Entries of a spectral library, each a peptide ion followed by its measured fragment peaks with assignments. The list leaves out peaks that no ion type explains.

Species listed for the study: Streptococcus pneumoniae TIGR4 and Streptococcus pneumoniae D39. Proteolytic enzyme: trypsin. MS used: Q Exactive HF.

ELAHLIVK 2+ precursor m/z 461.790
[
#1 72.081[19] (imm V)
#2 86.096[72] (imm L/I)
#3 102.055[12] (a1)
#4 110.072[19] (imm H)
#5 130.087[65] (y1-17)
#6 147.113[76] (y1)
#7 215.139[100] (a2)
#8 225.124[5] (b2-18)
#9 243.135[18] (b2)
#10 246.181[20] (y2)
#11 305.207[13] (y5^2+)
#12 322.188[27] (internal-LAH)
#13 340.726[8] (y6^2+)
#14 364.234[6] (internal-HLI)
#15 433.220[29] (b4-18)
#16 435.275[12] (internal-LAHL)
#17 451.232[6] (b4)
#18 452.784[9] (precursor-18^2+)
#19 472.350[10] (y4)
#20 546.304[19] (b5-18)
#21 564.313[7] (b5)
#22 609.406[5] (y5)
#23 659.389[9] (b6-18)
#24 680.440[6] (y6)
]
Assignment confidence: 0.99

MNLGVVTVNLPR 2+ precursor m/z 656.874
[
#1 104.053[46] (imm M)
#2 175.118[8] (y1)
#3 200.138[10] (internal-NL-28)
#4 218.095[13] (a2)
#5 228.134[18] (internal-NL)
#6 229.064[16] (b2-17)
#7 246.090[90] (b2)
#8 255.145[19] (y2-17)
#9 272.171[27] (y2)
#10 285.157[20] (internal-NLG)
#11 315.165[7] (internal-TVN)
#12 359.175[8] (b3)
#13 384.224[8] (internal-NLGV)
#14 399.170[15] (b4-17)
#15 416.197[10] (b4)
#16 499.301[14] (y4)
#17 598.367[18] (y5)
#18 699.417[65] (y6)
#19 798.483[100] (y7)
#20 897.549[19] (y8)
#21 954.568[69] (y9)
#22 1067.650[15] (y10)
]
Assignment confidence: 0.99

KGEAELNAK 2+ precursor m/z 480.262
[
#1 84.081[100] (imm K-17)
#2 86.097[9] (imm L/I)
#3 87.056[6] (imm N)
#4 101.107[6] (a1)
#5 129.102[51] (y1-18)
#6 147.113[17] (y1)
#7 218.150[8] (y2)
#8 258.108[6] (internal-GEA)
#9 315.166[6] (b3)
#10 332.191[15] (y3)
#11 445.275[8] (y4)
#12 471.748[13] (precursor-17^2+)
#13 515.242[4] (b5)
#14 628.321[7] (b6)
]
Assignment confidence: 0.99